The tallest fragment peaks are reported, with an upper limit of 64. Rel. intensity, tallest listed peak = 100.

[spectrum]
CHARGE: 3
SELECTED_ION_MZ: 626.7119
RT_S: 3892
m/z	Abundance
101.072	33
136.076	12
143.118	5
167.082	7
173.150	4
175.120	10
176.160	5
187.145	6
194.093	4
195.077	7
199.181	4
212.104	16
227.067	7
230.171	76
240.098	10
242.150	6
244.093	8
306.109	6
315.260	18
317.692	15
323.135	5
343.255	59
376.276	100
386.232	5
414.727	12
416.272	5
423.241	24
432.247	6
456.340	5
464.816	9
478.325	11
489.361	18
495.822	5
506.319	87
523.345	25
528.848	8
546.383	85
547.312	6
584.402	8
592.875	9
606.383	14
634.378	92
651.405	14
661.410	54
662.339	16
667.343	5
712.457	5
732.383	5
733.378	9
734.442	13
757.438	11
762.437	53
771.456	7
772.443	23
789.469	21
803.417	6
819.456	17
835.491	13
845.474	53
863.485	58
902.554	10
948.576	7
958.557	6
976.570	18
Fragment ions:
y1 +K[TMT6plex]: 376.28
y2 +L: 489.36
y3 +G: 546.38
y4 +D: 661.41
y5 +Q: 789.47
y6 +L: 902.55
b1 +[TMT6plex]-L: 343.26
b2 +Y: 506.32
b3 +Q: 634.38
b4 +Q: 762.44
b5 +T: 863.49
b6 +L: 976.57
y5-H2O: 771.46
y5-NH3: 772.44
y5-H2O++: 386.23
b5-H2O: 845.47
b6-H2O: 958.56
a1: 315.26
a2: 478.33
a3: 606.38
a4: 734.44
a5: 835.49
a6: 948.58
internal-LQ: 242.15
internal-QD: 244.09
imm(Q): 101.07
imm(Y): 136.08
cleaved tag: 230.17
Rank 1: [TMT6plex]-LYQQTLLQDGLK[TMT6plex]
Est. probability: 0.99
Modified residues: a TMT 6/10/11-plex tag on the N-terminus and a TMT 6/10/11-plex tag on K12 | Chemical formula: C80[13C]8H146N18[15N]2O24 | Precursor mass error: +5.9 ppm | Explained intensity: 75% | Backbone bonds with an ion: 11 of 11 | Protein: Kelch-like protein 40 (Klhl40, Q9D783) | Location: 13-24 | Organism: Mus musculus | Precursor neutral mass: 1877.114 Da

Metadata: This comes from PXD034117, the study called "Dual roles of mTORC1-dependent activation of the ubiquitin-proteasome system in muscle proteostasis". Source species: Mus musculus. Experimental condition: material: skeletal muscle. Peptides were produced with trypsin as the protease. MS used: Q Exactive HF.